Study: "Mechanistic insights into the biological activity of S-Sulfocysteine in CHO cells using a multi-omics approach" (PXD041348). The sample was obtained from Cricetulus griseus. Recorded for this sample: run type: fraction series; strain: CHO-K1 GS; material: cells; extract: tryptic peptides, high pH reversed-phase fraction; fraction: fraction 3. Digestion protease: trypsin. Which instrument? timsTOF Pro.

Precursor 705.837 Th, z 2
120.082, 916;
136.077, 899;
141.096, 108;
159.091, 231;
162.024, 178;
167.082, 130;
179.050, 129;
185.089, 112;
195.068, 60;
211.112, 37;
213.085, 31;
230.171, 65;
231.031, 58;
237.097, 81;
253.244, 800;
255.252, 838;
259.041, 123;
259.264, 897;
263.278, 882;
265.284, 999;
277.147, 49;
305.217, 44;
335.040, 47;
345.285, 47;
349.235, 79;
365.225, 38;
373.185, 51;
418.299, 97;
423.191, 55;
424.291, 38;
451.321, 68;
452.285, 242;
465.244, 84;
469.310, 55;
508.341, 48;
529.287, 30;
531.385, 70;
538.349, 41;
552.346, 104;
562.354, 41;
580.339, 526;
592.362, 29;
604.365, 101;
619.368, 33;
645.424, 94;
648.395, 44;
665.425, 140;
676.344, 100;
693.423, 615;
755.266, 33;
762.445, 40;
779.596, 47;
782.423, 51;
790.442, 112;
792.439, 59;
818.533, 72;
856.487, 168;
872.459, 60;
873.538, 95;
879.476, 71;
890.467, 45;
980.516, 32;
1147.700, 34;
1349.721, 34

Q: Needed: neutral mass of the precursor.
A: 1409.659 Da, i.e. (m/z − 1.00728) × 2.

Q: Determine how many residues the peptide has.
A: It contains 8 residues.

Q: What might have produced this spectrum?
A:
1) (+304.21)-FQIYFDNC(+57.02) (confidence 95%)

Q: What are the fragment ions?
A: 120.082 -> immonium F | 136.077 -> immonium Y | 693.423 -> b(3) | 580.339 -> b(2) | 452.285 -> b(1) | 856.487 -> b(4) | 665.425 -> a(3) | 179.050 -> y(1) | 552.346 -> a(2) | 424.291 -> a(1)

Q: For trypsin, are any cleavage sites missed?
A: None were missed.